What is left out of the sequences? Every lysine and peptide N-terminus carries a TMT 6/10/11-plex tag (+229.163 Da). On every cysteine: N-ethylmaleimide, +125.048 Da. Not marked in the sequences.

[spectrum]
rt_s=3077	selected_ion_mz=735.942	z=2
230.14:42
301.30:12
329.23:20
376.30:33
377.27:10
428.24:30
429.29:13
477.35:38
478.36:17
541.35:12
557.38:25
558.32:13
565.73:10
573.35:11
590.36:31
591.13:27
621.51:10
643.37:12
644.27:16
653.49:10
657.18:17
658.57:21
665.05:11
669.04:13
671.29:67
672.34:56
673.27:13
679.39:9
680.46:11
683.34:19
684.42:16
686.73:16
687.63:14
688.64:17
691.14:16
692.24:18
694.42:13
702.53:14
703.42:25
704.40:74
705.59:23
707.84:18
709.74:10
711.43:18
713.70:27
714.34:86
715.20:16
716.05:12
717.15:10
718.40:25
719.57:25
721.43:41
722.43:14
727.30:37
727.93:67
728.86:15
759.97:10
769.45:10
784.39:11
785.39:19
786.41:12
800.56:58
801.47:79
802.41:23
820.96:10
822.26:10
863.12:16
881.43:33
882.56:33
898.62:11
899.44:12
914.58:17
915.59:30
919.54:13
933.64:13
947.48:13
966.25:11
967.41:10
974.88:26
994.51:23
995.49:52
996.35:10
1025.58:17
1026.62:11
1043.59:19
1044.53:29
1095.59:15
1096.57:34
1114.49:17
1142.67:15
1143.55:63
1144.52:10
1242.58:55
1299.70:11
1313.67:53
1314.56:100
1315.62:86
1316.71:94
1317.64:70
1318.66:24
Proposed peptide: VCNPIITK - highly likely
Modified residues: only the fixed ones
Chemical formula: C61[13C]8H117N13[15N]2O17S
Calculated monoisotopic mass: 1469.8682 Da
Order taken from the database: none
Peak assignments:
a1 301.30
b1 329.23
y1 376.30
y1 13C 377.27
y2 477.35
b2 557.38
y3-NH3 573.35
y3 590.36
a3 643.37
b3 671.29
y4 703.42
prec-H2O(2+) 727.30
y5 800.56
b5 881.43
y6 914.58
b6 994.51
b7 1095.59
y7 1142.67

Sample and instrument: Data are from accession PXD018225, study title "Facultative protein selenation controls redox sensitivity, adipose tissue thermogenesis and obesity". Organism(s): Mus musculus. The digesting enzyme was trypsin. The instrument in this experiment was LTQ Orbitrap Velos; ions were fragmented by CID. Expect fragment mass errors of up to 0.5 m/z.